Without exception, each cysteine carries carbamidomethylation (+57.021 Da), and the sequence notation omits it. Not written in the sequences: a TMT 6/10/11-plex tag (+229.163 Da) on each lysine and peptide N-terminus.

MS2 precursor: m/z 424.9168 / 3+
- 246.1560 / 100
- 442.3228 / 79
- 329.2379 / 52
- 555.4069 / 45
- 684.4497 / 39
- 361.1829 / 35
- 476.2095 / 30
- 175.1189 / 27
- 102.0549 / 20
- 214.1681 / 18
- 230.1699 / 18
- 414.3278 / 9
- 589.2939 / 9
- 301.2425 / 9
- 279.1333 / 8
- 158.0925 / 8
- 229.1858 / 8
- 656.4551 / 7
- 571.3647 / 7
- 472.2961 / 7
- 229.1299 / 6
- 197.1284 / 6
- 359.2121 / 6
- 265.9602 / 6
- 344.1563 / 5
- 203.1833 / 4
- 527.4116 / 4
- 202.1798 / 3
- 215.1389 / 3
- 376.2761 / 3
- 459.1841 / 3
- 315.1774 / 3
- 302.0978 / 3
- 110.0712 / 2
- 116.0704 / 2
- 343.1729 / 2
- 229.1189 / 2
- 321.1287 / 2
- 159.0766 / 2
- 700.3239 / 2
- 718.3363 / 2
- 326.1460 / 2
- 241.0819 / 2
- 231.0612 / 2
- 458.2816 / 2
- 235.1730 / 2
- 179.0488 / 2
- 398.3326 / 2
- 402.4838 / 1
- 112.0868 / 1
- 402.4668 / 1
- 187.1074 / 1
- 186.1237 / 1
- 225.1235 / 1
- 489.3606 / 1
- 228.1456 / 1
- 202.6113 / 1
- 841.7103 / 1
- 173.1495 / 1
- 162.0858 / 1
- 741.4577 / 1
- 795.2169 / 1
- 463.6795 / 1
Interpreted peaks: y1 +R at 175.12; y2 +A at 246.16; y3 +N(+0.98) at 361.18; y4 +D at 476.21; y5 +I at 589.29; y6 +E at 718.34; b1 +V at 329.24; b2 +I at 442.32; b3 +L at 555.41; b4 +E at 684.45; y1-NH3 at 158.09; y2-H2O at 228.15; y2-NH3 at 229.13; y3-H2O at 343.17; y3-NH3 at 344.16; y4-NH3 at 459.18; y6-H2O at 700.32; a1 at 301.24; a2 at 414.33; a3 at 527.41; a4 at 656.46; ID internal at 229.12; DN(+0.98) internal at 231.06; DN(+0.98)A internal at 302.10; E immonium at 102.05; R-NH3 immonium at 112.09; cleaved tag at 230.17
Match: VILEIDN(+0.98)AR (confidence 0.99)
Mods: deamidation on N7 | Monoisotopic mass: 1271.7288 Da | Error: -0.2 ppm | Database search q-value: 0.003 | Order not shown by the fragments: none

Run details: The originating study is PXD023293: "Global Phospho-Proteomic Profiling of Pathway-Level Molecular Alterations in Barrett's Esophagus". Source organism: Homo sapiens. Experimental condition: material: esophageal biopsy; multiplexed: Barrett's esophagus, paired adjacent normal and non-Barrett's control biopsies. Protease: trypsin. Acquired on Q Exactive HF-X. The peak lists were processed by MaxQuant, which moves fragments of known charge to their 1+ m/z.